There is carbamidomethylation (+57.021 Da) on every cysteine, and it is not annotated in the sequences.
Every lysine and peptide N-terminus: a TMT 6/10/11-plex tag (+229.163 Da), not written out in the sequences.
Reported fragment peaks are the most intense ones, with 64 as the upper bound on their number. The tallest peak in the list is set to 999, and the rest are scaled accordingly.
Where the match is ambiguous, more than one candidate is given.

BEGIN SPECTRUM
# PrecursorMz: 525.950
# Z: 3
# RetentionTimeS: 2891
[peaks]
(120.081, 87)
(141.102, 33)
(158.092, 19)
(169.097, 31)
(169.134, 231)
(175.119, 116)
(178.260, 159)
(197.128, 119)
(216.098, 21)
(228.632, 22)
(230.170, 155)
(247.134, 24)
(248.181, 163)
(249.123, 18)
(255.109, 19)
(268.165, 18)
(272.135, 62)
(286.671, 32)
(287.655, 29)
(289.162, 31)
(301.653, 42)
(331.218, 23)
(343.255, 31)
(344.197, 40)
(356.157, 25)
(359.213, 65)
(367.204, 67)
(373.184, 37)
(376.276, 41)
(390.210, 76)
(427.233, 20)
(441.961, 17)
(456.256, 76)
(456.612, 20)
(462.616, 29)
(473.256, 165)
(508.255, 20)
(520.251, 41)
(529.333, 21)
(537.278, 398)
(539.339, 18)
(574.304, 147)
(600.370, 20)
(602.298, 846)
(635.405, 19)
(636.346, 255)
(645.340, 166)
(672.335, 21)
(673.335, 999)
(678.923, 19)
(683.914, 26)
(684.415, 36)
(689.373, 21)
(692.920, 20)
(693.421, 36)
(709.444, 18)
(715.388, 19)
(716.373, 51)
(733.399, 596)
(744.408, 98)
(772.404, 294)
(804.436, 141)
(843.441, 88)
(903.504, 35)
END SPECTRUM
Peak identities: 175.119 y1 | 289.162 y2 | 390.210 y3 | 537.278 y4 | 636.346 y5 | 733.399 y6 | 367.204 y6^2 | 804.436 y7 | 903.504 y8 | 359.213 b1 | 473.256 b2 | 602.298 b3 | 673.335 b4 | 772.404 b5 | 843.441 b6 | 158.092 y1-NH3 | 272.135 y2-NH3 | 373.184 y3-NH3 | 520.251 y4-NH3 | 715.388 y6-H2O | 716.373 y6-NH3 | 331.218 a1 | 574.304 a3 | 645.340 a4 | 744.408 a5 | 141.102 internal AP-CO | 169.097 internal AP | 169.134 internal PV-CO | 197.128 internal PV | 216.098 internal TN | 249.123 internal FT | 268.165 internal VAP | 344.197 internal PVF | 120.081 immonium F | 230.170 whole tag
Top candidate: ENEAVAPVFTNR
P(correct): 0.99
Competing matches: -
Modified residues: only the fixed ones | Elemental formula: C66[13C]4H111N18[15N]O22 | Calculated mass: 1574.8256 Da | Neutral mass: 1574.828 Da

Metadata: The sample is from Cricetulus griseus. Experimental condition: tmt channels: CHO-K1-IgG cells, CHL-YN-IgG cells, lung tissue (triplicates); fraction: 23. Proteins were proteolysed with trypsin. Recorded with HCD fragmentation (instrument: Orbitrap Fusion Lumos).